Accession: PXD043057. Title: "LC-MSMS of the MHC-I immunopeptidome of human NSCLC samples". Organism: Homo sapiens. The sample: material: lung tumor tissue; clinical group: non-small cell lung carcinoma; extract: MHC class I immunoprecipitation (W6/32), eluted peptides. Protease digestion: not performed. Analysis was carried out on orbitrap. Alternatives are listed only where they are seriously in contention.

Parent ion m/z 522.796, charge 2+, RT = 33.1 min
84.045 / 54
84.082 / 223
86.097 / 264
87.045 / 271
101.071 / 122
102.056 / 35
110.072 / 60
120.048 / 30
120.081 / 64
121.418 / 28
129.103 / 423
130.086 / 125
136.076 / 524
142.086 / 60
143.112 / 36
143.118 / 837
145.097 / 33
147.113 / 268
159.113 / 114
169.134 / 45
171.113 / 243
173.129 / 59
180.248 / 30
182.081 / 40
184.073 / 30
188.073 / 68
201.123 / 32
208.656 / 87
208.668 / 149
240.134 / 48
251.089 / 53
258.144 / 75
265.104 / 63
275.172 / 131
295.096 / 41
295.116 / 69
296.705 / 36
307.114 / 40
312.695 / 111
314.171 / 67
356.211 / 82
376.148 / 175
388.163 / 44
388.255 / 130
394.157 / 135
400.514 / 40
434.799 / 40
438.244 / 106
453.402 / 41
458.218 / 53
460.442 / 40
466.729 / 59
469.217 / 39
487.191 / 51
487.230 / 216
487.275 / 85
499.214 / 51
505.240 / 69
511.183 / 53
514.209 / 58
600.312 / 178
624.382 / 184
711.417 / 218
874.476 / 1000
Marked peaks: 147.113 (y1+ +K); 275.172 (y2+ +Q); 388.255 (y3+ +I); 624.382 (y5+ +HV); 312.695 (y5++); 711.417 (y6+ +S); 356.211 (y6++); 874.476 (y7+ +Y); 487.275 (y8++ +V); 171.113 (b2+ +AV); 129.103 (y1-H2O+); 130.086 (y1-NH3+); 258.144 (y2-NH3+); 143.118 (a2+); 388.163 (internal-YSH); 487.230 (internal-VYSH); 84.045 (Q-NH3 immonium); 84.082 (K-NH3 immonium); 86.097 (L/I immonium); 101.071 (Q immonium); 110.072 (H immonium); 136.076 (Y immonium)
Possible identities: {"AVYSHVIQK": "near certain, 99%"}
Mods: none
Matched intensity: 66%
Backbone bonds with an ion: 7 of 8
Source protein: L-serine dehydratase/L-threonine deaminase (SDS, P20132)
Protein positions: 276-284
Species: Homo sapiens
Neutral mass: 1043.577 Da